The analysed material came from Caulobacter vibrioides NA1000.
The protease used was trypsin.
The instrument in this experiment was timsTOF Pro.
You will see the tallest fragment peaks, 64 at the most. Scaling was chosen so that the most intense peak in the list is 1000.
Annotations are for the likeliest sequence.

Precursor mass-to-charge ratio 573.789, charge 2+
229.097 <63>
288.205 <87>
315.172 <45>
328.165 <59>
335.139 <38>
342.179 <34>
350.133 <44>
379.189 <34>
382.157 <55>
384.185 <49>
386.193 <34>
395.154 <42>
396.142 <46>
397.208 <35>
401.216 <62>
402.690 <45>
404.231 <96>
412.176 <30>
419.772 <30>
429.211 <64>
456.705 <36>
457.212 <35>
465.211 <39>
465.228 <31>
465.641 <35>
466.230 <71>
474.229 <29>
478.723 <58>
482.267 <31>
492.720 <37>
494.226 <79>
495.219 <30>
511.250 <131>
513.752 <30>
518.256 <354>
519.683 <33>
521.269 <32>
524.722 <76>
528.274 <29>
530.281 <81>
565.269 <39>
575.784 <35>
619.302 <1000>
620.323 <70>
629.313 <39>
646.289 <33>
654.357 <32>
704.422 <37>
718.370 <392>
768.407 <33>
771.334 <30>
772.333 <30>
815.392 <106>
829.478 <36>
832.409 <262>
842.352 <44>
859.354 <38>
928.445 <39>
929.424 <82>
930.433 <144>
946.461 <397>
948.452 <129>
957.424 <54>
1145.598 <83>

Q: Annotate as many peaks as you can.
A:
y2: 288.205
b3: 315.172
internal LNN: 342.179
a4: 401.216
b4-NH3: 412.176
b4: 429.211
y8-NH3 2+: 465.228
b5-NH3: 511.250
y4: 518.256
y9-H2O 2+: 521.269
b5: 528.274
y9 2+: 530.281
p-NH3 2+: 565.269
y5: 619.302
b6: 629.313
y6: 718.370
y7-NH3: 815.392
y7: 832.409
b8-NH3: 842.352
y8-H2O: 928.445
y8-NH3: 929.424
y8: 946.461

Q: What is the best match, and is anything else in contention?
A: SLNNVTN(+0.98)DIR (0.95)